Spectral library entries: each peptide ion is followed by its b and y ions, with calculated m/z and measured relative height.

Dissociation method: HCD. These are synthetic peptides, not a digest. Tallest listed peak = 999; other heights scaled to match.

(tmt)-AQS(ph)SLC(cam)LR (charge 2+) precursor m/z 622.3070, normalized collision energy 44
175.119 999 y1
288.203 170 y2
301.207 440 b1
429.266 250 b2
448.234 130 y3
561.318 70 y4
648.350 130 y5
683.296 20 b4
796.380 10 b5

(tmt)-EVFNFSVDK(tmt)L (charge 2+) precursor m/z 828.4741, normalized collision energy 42
132.102 10 y1
359.213 999 b1
458.281 490 b2
489.360 559 y2
604.387 130 y3
605.350 230 b3
703.455 60 y4
719.393 260 b4
762.927 20 b9^2
790.487 120 y5
866.461 120 b5
937.556 70 y6
953.493 120 b6
1051.599 50 y7
1052.561 40 b7
1167.588 100 b8
1198.667 50 y8
1297.735 20 y9

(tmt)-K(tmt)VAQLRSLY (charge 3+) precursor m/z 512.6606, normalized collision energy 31
182.081 454 y1
294.218 545 b1^2
343.752 363 b2^2
379.270 454 b3^2
443.300 999 b4^2
499.842 454 b5^2
651.382 182 y5
677.950 91 b8^2
779.441 363 y6
850.478 545 y7
949.547 454 y8

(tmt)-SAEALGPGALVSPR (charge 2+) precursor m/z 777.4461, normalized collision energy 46
175.119 380 y1
272.172 290 y2
317.202 450 b1
359.204 130 y3
388.239 320 b2
458.272 80 y4
517.282 999 b3
571.356 50 y5
588.319 899 b4
642.393 40 y6
699.415 40 y7
701.403 460 b5
758.425 639 b6
796.468 90 y8
853.489 140 y9
855.477 20 b7
912.499 180 b8
966.573 60 y10
983.536 110 b9
1037.610 100 y11
1096.620 20 b10
1166.653 20 y12
1237.690 30 y13
1379.773 30 b13

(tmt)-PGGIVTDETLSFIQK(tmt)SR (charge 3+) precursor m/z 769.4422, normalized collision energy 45
175.119 779 y1
262.151 230 y2
310.208 30 y3^2
374.237 40 y4^2
430.779 40 y5^2
441.266 70 b3
504.314 60 y6^2
547.830 60 y7^2
554.350 999 b4
604.372 50 y8^2
619.409 120 y3
653.418 390 b5
654.896 30 y9^2
719.417 60 y10^2
747.467 170 y4
754.466 100 b6
827.454 20 y12^2
860.552 130 y5
869.493 270 b7
998.536 120 b8
1007.620 120 y6
1094.652 260 y7
1099.583 40 b9
1207.736 110 y8
1308.784 70 y9
1437.826 40 y10

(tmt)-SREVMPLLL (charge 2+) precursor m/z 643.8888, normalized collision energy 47
132.102 90 y1
245.186 130 y2
317.202 70 b1
351.211 440 b4^2
416.731 689 b5^2
465.257 999 b6^2
473.303 140 b2
521.799 130 b7^2
602.346 220 b3
701.414 280 b4
832.455 350 b5
929.508 70 b6
1042.592 50 b7

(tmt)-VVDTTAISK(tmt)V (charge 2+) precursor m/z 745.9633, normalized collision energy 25
329.239 779 b1
428.307 490 b2
475.344 110 y2
543.334 999 b3
562.376 320 y3
644.382 130 b4
675.460 170 y4
687.424 849 b9^2
816.466 140 b6
847.545 110 y6
929.551 190 b7
948.593 629 y7
1016.583 40 b8
1063.620 140 y8
1162.688 290 y9

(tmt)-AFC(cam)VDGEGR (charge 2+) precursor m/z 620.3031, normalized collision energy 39
175.119 210 y1
232.140 549 y2
301.207 290 b1
361.183 10 y3
418.204 999 y4
448.276 170 b2
533.231 50 y5
608.306 240 b3
632.300 30 y6
707.375 60 b4
792.331 50 y7
822.402 260 b5
879.423 70 b6
939.399 60 y8
1008.466 60 b7

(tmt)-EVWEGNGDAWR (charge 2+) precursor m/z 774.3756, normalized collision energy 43
175.119 739 y1
359.213 999 b1
361.198 100 y2
432.235 679 y3
458.281 480 b2
547.262 30 y4
604.284 40 y5
644.361 220 b3
718.327 20 y6
773.403 120 b4
775.348 110 y7
830.425 40 b5
904.391 40 y8
944.468 20 b6
1090.470 20 y9
1116.516 100 b8

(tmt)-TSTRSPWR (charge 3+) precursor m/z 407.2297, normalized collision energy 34
175.119 999 y1
229.629 130 y3^2
273.145 80 y4^2
331.218 120 b1
338.203 330 b4^2
361.198 110 y2
381.719 190 b5^2
418.250 220 b2
430.245 120 b6^2
445.236 80 y7^2
458.251 539 y3
519.298 130 b3
523.285 470 b7^2
545.283 509 y4

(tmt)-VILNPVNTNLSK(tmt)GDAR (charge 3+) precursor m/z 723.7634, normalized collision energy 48
175.119 280 y1
246.156 999 y2
329.239 839 b1
361.183 20 y3
418.204 30 y4
442.323 639 b2
555.407 370 b3
669.450 420 b4
750.920 10 y12^2
766.502 10 b5
862.494 20 y6
975.578 10 y7
1089.621 10 y8
1304.712 20 y10

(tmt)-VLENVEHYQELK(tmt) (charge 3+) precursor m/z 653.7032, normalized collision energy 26
329.239 40 b1
376.276 210 y1
442.323 20 b2
455.266 60 y5^2
489.360 260 y2
523.795 490 y6^2
525.793 999 b7^2
571.365 50 b3
588.317 60 y7^2
607.324 539 b8^2
618.402 380 y3
637.851 20 y8^2
671.354 480 b9^2
685.408 110 b4
694.872 70 y9^2
735.875 470 b10^2
746.461 589 y4
759.393 10 y10^2
784.477 120 b5
792.417 150 b11^2
815.936 70 y11^2
909.524 440 y5
913.519 519 b6
1046.583 70 y6
1050.578 90 b7
1175.626 20 y7
1213.641 10 b8

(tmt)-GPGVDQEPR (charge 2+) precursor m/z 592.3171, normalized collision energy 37
175.119 170 y1
272.172 999 y2
287.192 150 b1
441.266 50 b3
449.225 10 y8^2
529.273 500 y4
540.334 110 b4
644.300 30 y5
655.361 589 b5
783.420 160 b6
800.390 30 y7
897.442 120 y8
912.462 450 b7